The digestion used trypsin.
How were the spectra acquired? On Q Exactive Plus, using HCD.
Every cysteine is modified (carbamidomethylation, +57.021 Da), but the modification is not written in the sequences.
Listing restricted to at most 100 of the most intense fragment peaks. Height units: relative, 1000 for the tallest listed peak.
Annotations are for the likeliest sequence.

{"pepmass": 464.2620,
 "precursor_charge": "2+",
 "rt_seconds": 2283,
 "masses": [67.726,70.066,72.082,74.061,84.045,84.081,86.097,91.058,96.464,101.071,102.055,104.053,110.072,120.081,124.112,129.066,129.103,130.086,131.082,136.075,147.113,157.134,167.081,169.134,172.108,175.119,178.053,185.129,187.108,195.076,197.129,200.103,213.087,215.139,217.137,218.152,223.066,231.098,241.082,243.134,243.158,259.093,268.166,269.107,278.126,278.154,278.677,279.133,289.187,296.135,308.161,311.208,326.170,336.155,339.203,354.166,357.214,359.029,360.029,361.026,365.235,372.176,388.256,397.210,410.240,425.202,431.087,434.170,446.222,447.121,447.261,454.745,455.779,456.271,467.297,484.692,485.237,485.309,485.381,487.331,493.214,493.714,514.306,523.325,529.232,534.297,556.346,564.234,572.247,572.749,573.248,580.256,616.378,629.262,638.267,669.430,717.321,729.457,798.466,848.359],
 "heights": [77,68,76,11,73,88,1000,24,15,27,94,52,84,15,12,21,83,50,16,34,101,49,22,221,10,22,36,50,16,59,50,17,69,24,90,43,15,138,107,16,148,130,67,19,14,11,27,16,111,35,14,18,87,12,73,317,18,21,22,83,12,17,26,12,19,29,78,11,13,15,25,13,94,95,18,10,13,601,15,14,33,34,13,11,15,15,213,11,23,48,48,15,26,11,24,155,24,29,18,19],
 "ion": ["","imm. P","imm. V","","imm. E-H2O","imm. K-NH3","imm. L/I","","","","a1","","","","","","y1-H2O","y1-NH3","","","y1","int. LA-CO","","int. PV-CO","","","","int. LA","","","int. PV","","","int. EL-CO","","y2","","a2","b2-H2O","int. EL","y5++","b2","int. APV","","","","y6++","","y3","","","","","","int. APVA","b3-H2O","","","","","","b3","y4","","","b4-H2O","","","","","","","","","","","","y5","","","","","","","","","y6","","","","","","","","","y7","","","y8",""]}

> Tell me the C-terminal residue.
Lysine (K).

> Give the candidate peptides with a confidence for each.
EELAPVAAK
Confidence in the match: very high

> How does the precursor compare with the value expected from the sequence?
With a calculated m/z of 464.2609, the error comes to +2.3 ppm.

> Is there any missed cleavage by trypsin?
There are none.

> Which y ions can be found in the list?
y1, y2, y3, y4, y5, y6, y7 and y8.

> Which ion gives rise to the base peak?
That's imm. L/I at m/z 86.097, in other words the immonium ion of leucine or isoleucine.